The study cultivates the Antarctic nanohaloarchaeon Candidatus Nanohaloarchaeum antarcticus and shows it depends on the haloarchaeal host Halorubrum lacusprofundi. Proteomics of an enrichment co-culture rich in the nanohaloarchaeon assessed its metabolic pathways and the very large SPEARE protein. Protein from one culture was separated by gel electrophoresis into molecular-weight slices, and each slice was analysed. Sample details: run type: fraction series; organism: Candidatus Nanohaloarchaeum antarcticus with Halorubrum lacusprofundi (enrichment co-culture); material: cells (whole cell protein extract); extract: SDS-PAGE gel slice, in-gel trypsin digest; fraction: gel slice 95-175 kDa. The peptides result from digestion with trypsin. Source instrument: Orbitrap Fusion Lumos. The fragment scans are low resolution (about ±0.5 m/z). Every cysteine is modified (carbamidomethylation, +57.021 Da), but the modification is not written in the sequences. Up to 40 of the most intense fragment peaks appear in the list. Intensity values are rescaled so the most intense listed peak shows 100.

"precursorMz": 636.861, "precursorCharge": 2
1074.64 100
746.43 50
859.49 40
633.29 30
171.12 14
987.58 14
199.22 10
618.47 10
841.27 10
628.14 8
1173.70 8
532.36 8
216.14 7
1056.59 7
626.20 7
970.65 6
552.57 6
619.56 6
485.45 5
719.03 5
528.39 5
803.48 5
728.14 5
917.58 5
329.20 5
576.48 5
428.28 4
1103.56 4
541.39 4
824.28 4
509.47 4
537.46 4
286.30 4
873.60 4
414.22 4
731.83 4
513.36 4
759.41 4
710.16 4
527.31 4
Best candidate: VVSQLLTELDR [99%]
Formula: C55H97N15O19 | Calculated mass: 1271.7085 Da | Cleavages seen: 7 of 10 | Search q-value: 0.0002 | Precursor neutral mass: 1271.707 Da
Fragment ions:
532.36 → y4
633.29 → y5
746.43 → y6
859.49 → y7
987.58 → y8
1074.64 → y9
1173.70 → y10
199.22 → b2
286.30 → b3
414.22 → b4
527.31 → b5
970.65 → y8-17
1056.59 → y9-18
509.47 → b5-18
171.12 → a2
628.14 → precursor-18^2